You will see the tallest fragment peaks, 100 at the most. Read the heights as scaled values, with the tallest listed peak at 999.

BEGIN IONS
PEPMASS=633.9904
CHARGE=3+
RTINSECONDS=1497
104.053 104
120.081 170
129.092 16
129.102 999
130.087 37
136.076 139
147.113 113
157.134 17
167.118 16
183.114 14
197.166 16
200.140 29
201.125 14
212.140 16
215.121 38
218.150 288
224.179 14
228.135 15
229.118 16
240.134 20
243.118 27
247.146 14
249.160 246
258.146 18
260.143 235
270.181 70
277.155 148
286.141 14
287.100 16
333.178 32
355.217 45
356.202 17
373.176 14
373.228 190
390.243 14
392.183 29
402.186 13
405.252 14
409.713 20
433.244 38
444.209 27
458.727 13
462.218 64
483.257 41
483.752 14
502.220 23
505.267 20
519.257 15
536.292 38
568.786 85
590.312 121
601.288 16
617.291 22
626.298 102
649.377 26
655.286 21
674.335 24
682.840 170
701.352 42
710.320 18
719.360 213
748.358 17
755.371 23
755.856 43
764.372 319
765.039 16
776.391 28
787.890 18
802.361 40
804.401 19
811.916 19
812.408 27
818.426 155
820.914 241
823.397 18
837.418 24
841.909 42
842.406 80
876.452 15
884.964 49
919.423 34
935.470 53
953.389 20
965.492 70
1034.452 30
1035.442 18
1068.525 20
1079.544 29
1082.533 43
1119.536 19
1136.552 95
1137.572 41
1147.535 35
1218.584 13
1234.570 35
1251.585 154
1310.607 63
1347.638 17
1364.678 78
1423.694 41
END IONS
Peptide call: MKIYLDGNFVEKEDAK 0.99
Calculated mass: 1898.9448 Da
Intensity explained: 87%
From protein: Branched-chain-amino-acid aminotransferase (ilvE, Q6M0Y6)
Residues the ladder does not order: none
Marked peaks: 147.113 y1 | 218.150 y2 | 333.178 y3 | 462.218 y4 | 590.312 y5 | 719.360 y6 | 818.426 y7 | 409.713 y7^2 | 965.492 y8 | 483.257 y8^2 | 1079.544 y9 | 1136.552 y10 | 568.786 y10^2 | 1251.585 y11 | 626.298 y11^2 | 1364.678 y12 | 682.840 y12^2 | 764.372 y13^2 | 820.914 y14^2 | 884.964 y15^2 | 260.143 b2 | 373.228 b3 | 536.292 b4 | 649.377 b5 | 935.470 b8 | 1082.533 b9 | 841.909 b14^2 | 129.102 y1-H2O | 130.087 y1-NH3 | 200.140 y2-H2O | 201.125 y2-NH3 | 444.209 y4-H2O | 701.352 y6-H2O | 1119.536 y10-NH3 | 1234.570 y11-NH3 | 617.291 y11-H2O^2 | 1347.638 y12-NH3 | 674.335 y12-NH3^2 | 755.371 y13-H2O^2 | 755.856 y13-NH3^2 | 811.916 y14-H2O^2 | 812.408 y14-NH3^2 | 876.452 y15-NH3^2 | 243.118 b2-NH3 | 355.217 b3-H2O | 356.202 b3-NH3 | 519.257 b4-NH3 | 804.401 b7-NH3 | 229.118 internal LD | 240.134 internal EK-H2O | 247.146 internal FV | 249.160 internal IY-CO | 258.146 internal EK | 277.155 internal IY | 286.141 internal LDG | 287.100 internal DGN | 373.176 internal KED | 390.243 internal IYL | 392.183 internal YLD | 405.252 internal KIY | 505.267 internal IYLD | 104.053 imm(M) | 120.081 imm(F) | 136.076 imm(Y) | 842.406 b14^2 iso1

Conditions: Species listed for the study: Nitratidesulfovibrio vulgaris str. Hildenborough and Methanococcus maripaludis S2. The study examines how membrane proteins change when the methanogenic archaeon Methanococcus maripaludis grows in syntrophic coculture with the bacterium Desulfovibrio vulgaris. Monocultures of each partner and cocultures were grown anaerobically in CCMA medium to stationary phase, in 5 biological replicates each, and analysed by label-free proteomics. Recorded for this sample: treatment: monoculture; material: whole cells; medium: CCMA medium, anaerobic, 37 °C; time: stationary phase. The proteins underwent trypsin digestion. The peptide ions were fragmented by HCD; the mass spectrometer was Orbitrap Exploris 480.